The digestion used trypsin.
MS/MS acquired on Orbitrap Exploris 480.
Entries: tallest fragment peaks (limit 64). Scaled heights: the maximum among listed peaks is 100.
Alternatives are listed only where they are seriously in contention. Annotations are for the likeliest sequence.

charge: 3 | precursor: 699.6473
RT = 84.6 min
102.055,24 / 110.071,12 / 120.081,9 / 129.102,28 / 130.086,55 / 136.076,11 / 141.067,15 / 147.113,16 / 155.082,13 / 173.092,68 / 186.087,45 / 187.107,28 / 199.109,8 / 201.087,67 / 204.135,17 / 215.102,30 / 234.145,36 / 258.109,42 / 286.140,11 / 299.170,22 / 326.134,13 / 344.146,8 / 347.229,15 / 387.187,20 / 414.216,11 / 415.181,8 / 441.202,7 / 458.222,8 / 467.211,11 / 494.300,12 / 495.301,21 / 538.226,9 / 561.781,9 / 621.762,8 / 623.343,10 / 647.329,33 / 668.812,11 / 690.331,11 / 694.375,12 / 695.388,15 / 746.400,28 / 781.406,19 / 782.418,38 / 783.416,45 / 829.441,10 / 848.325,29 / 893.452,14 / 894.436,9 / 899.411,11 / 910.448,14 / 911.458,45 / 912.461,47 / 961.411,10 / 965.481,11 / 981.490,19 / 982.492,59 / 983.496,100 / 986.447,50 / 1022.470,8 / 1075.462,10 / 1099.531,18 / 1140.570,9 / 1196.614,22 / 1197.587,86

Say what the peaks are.
y1 +K at 147.11 | y2 +G at 204.14 | y6 at 647.33 | y7 +V at 746.40 | y8 +M(ox) at 893.45 | y9 +E at 1022.47 | b3 +LYH at 414.22 | b7 at 848.33 | b8 +L at 961.41 | b9 +N at 1075.46 | b9^2 at 538.23 | y1-H2O at 129.10 | y1-NH3 at 130.09 | y2-NH3 at 187.11 | y8-CH4SO at 829.44 | imm(E) at 102.06 | imm(H) at 110.07 | imm(Y) at 136.08

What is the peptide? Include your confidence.
LYHM(ox)GDDLNEM(ox)VNDTLGK (confidence 0.99)

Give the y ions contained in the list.
y1, y2, y6, y7, y8 and y9.

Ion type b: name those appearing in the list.
b3, b7, b8 and b9.